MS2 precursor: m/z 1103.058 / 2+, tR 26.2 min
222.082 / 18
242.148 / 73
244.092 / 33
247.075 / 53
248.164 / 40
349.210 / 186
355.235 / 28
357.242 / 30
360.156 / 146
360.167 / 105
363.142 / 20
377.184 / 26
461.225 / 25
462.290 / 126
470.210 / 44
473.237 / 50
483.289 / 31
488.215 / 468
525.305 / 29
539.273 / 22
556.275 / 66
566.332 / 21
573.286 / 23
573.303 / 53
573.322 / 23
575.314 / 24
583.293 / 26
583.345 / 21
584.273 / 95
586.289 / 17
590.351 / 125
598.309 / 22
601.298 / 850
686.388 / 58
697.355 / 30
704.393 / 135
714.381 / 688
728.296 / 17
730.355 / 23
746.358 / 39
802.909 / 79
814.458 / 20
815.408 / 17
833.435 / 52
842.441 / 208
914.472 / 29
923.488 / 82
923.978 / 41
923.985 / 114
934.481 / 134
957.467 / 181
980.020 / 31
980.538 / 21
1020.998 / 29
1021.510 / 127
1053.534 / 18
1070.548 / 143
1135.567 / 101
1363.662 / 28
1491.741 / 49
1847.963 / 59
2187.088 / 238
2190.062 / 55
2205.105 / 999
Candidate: DMLQLIQDINSTENQLTTK
Confidence: confident
Other possibilities: none close
PTMs: none
Molecular formula: C92H157N25O35S
Theoretical neutral mass: 2204.0995 Da
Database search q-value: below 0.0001
Taxon: Saccharomyces cerevisiae
Precursor neutral mass: 2204.101 Da
Residues the ladder does not order: D1-M2, T18-K19
Fragment matches:
222.082 / 18 = ?
242.148 / 73 = int LQ
244.092 / 33 = int QD
247.075 / 53 = b2
248.164 / 40 = y2
349.210 / 186 = y3
355.235 / 28 = int LQL
357.242 / 30 = ?
360.156 / 146 = b3
360.167 / 105 = ?
363.142 / 20 = ?
377.184 / 26 = ?
461.225 / 25 = ?
462.290 / 126 = y4
470.210 / 44 = b4-18
473.237 / 50 = ?
483.289 / 31 = int QLIQ
488.215 / 468 = b4
525.305 / 29 = ?
539.273 / 22 = ?
556.275 / 66 = ?
566.332 / 21 = ?
573.286 / 23 = ?
573.303 / 53 = a5
573.322 / 23 = y5-17
575.314 / 24 = ?
583.293 / 26 = b5-18
583.345 / 21 = ?
584.273 / 95 = b5-17
586.289 / 17 = ?
590.351 / 125 = y5
598.309 / 22 = ?
601.298 / 850 = b5
686.388 / 58 = y6-18
697.355 / 30 = b6-17
704.393 / 135 = y6
714.381 / 688 = b6
728.296 / 17 = ?
730.355 / 23 = ?
746.358 / 39 = y13^2
802.909 / 79 = y14^2
814.458 / 20 = ?
815.408 / 17 = ?
833.435 / 52 = y7
842.441 / 208 = b7
914.472 / 29 = y16-18^2
923.488 / 82 = y16^2
923.978 / 41 = ?
923.985 / 114 = y16^2 M+1
934.481 / 134 = y8
957.467 / 181 = b8
980.020 / 31 = y17^2
980.538 / 21 = ?
1020.998 / 29 = ?
1021.510 / 127 = y9
1053.534 / 18 = b9-17
1070.548 / 143 = b9
1135.567 / 101 = y10
1363.662 / 28 = y12
1491.741 / 49 = y13
1847.963 / 59 = ?
2187.088 / 238 = ?
2190.062 / 55 = ?
2205.105 / 999 = p

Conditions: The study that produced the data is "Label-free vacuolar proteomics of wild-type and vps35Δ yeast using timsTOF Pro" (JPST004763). The analysed material came from Saccharomyces cerevisiae. Isolated vacuoles digested with the iST kit; label-free DDA-PASEF on a timsTOF Pro; searched against UniProt yeast with PEAKS Studio X at 1% FDR. Experimental condition: strain: BY4741; material: isolated vacuoles; genotype: vps35 deletion; time: stationary phase. The proteins had been digested by trypsin. Instrument: timsTOF Pro.